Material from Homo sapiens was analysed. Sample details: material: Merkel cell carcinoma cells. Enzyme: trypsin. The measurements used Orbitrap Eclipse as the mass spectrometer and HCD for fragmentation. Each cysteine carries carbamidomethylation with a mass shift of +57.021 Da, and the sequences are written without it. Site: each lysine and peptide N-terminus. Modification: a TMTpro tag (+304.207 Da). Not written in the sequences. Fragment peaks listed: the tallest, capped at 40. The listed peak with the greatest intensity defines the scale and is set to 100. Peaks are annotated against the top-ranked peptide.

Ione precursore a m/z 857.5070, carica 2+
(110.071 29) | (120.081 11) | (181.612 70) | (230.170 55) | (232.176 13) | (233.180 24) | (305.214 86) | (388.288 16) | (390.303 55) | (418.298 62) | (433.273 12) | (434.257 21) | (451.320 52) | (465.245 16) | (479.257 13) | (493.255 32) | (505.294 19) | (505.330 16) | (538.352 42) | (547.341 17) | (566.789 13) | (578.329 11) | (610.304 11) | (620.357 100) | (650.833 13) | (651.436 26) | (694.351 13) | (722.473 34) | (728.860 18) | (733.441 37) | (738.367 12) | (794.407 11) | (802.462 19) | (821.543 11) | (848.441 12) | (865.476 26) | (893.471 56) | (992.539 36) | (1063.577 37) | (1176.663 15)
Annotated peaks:
305.214 → intact tag
390.303 → a1
418.298 → b1
451.320 → y1
505.330 → b2
538.352 → y2
620.357 → b3
651.436 → y3
722.473 → y4
733.441 → b4
821.543 → y5
865.476 → a5
893.471 → b5
992.539 → b6
1063.577 → b7
1176.663 → b8
Candidates, best first: {"ISDLCVALSK": 0.99}
Mods: only the fixed ones; Monoisotopic mass: 1712.9992 Da; Error: +0.2 ppm; Matched intensity: 59%; Bonds covered: 9 of 9; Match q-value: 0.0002; Protein: Ubiquitin carboxyl-terminal hydrolase 11 (USP11, P51784); Protein positions: 522-531; Species: Homo sapiens